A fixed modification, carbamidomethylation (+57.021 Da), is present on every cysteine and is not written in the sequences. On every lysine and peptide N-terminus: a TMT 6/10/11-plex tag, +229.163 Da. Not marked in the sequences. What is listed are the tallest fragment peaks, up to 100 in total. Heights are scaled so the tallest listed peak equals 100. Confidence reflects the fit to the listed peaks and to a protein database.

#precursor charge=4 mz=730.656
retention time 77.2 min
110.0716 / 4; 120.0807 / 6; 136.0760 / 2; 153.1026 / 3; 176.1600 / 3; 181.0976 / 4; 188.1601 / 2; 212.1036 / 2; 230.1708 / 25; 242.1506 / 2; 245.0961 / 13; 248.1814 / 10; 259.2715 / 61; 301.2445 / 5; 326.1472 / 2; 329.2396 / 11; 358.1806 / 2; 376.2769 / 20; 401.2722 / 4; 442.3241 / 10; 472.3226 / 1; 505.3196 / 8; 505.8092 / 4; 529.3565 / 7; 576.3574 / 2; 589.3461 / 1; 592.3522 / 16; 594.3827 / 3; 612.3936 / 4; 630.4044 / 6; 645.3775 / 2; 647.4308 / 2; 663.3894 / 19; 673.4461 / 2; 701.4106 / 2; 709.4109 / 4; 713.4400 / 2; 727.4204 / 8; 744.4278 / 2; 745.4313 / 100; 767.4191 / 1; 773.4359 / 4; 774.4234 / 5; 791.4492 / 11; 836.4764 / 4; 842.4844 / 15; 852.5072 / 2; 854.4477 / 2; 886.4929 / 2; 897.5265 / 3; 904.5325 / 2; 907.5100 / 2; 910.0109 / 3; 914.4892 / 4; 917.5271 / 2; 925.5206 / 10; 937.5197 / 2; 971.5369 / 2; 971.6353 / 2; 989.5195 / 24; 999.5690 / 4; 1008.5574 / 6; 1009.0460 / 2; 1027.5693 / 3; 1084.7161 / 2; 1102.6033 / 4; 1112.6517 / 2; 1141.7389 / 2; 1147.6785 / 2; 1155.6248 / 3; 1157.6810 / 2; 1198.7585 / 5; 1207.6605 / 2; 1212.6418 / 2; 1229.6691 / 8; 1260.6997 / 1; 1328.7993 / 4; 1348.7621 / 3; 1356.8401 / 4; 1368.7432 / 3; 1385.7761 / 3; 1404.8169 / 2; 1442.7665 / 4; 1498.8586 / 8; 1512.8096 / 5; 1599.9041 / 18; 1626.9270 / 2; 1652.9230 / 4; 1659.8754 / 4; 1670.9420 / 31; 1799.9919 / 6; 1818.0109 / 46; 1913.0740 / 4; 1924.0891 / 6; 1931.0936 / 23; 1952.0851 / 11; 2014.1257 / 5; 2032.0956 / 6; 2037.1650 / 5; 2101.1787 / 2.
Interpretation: VISTDPM(+15.99)IFATIRPNNIQASEK (firm)
Elemental formula: C123[13C]8H217N31[15N]2O39S | Explained intensity: 69% | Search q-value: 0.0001 | Protein's organism: Bacillus subtilis | Neutral mass: 2918.595 Da | Residues whose order the peaks leave open: P14-N16
Annotation: imm(F) 120.0807; internal PN 212.1036; whole tag 230.1708; internal IQ 242.1506; internal PM(+15.99) 245.0961; a(1) 301.2445; internal PNN 326.1472; b(1) 329.2396; internal PM(+15.99)I 358.1806; y(1) 376.2769; b(2) 442.3241; y(2) 505.3196; b(3) 529.3565; y(3) 592.3522; b(4)-H2O 612.3936; b(4) 630.4044; y(4)-H2O 645.3775; y(4) 663.3894; b(5)-H2O 727.4204; b(5) 745.4313; y(5)-H2O 773.4359; y(5)-NH3 774.4234; y(5) 791.4492; b(6) 842.4844; y(6) 904.5325; b(7)-CH4SO 925.5206; b(7) 989.5195; b(8) 1102.6033; b(19)-H2O^2+ 1155.6248; y(9)-NH3 1212.6418; y(9) 1229.6691; y(10)-NH3 1368.7432; y(10) 1385.7761; y(11) 1498.8586; y(12) 1599.9041; y(13)-H2O 1652.9230; y(13) 1670.9420; y(14)-H2O 1799.9919; y(14) 1818.0109; y(15)-H2O 1913.0740; y(15) 1931.0936; b(16)-CH4SO 1952.0851; y(16)-CH4SO 2014.1257

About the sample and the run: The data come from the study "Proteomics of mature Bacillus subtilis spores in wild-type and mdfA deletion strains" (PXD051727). The sample under study is from Bacillus subtilis PY79. Protease used: trypsin. Which instrument? Orbitrap Fusion.